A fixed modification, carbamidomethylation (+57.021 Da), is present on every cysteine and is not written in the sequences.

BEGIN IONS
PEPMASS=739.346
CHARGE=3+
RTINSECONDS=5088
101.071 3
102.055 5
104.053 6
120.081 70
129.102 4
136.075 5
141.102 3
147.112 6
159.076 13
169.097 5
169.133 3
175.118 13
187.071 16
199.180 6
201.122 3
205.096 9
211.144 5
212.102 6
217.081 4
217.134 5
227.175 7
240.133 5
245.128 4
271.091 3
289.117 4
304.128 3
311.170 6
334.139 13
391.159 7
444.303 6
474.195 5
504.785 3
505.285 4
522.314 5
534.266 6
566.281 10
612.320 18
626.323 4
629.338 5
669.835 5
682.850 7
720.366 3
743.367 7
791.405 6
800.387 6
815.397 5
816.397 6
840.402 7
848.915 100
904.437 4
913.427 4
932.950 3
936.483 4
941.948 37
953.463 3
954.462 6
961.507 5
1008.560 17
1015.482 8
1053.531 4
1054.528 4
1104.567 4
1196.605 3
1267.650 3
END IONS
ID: DAFGEPNFDTEAYISDLRR
ID confidence: 0.99
PTMs: none | Monoisotopic mass: 2215.0182 Da | Intensity explained: 67% | Cleavages seen: 10 of 18 | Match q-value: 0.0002 | Neutral mass: 2215.016 Da | Residues whose order the peaks leave open: D1-A2, T10-D16, L17-R18
Interpreted peaks:
m/z 848.92: y14++
m/z 120.08: imm. F
m/z 941.95: y16++
m/z 612.32: y10++
m/z 187.07: b2
m/z 175.12: y1
m/z 334.14: b3
m/z 159.08: a2
m/z 205.10: int(FG)
m/z 1015.48: y17++
m/z 391.16: b4
m/z 840.40: y14-NH3++
m/z 743.37: y12++
m/z 444.30: y3
m/z 800.39: y13++
m/z 212.10: int(PN)
m/z 102.06: imm. E
m/z 136.08: imm. Y
m/z 669.84: y11++
m/z 474.20: int(PNFD)
m/z 629.34: y5-NH3
m/z 1104.57: y9-H2O
m/z 217.08: int(DT)
m/z 904.44: y15-H2O++
m/z 932.95: y16-H2O++
m/z 201.12: int(IS)

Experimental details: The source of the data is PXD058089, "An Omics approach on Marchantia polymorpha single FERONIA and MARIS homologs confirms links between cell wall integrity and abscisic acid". The sample material stems from Marchantia polymorpha. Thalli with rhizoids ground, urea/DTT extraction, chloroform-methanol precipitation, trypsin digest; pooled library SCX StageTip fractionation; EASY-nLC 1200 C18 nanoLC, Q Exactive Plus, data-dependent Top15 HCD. Experimental condition: run type: fraction series; material: thallus with rhizoids; pooled conditions: Tak-1, Tak-2, Mpfer-1, Mpmri-1; extract: strong cation exchange fractionation; fraction: SCX fraction 7. Enzymatic digestion was performed using trypsin. Instrument: Q Exactive Plus (fragmentation by HCD).